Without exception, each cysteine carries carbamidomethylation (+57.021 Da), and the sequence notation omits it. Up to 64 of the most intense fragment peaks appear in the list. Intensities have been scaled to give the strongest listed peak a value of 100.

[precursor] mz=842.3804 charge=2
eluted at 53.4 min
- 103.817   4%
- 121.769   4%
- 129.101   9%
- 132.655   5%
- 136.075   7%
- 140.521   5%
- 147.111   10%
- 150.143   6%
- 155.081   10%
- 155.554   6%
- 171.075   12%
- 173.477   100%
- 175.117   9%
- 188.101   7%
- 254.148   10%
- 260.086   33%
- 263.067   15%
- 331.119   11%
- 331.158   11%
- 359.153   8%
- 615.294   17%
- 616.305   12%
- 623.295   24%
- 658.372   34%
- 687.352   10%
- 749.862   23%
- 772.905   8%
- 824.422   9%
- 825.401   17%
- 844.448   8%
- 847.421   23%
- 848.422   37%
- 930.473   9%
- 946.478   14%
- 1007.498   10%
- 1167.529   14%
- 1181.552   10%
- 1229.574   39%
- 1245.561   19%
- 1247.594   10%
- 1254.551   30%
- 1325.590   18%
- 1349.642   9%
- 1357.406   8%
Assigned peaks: 147.111 y1 | 658.372 y6 | 844.448 y8 | 1007.498 y9 | 1167.529 y10 | 1254.551 y11 | 1325.590 y12 | 260.086 b3 | 359.153 b4 | 129.101 y1-H2O | 331.158 a4 | 136.075 imm(Y)
What it could be:
1. SGDVASCYADPTLAEK, confident
PTMs: only the fixed ones; Chemical formula: C70H110N18O28S; Theoretical neutral mass: 1682.7458 Da; Share of listed intensity explained: 28%; Bonds covered: 8 of 15; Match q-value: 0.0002

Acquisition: Sample species: Labeo rohita. SDS lysis, FASP trypsin digestion, C18 tip cleanup; 1 ug peptides on Easy-nLC 1200 with Orbitrap Fusion, 120 min gradient, DDA, label-free quantification. Experimental condition: material: intestine tissue; treatment: vehicle (PBS injection); time: 48 hours post infection. The peptides result from digestion with trypsin. Acquisition: HCD on Orbitrap Fusion.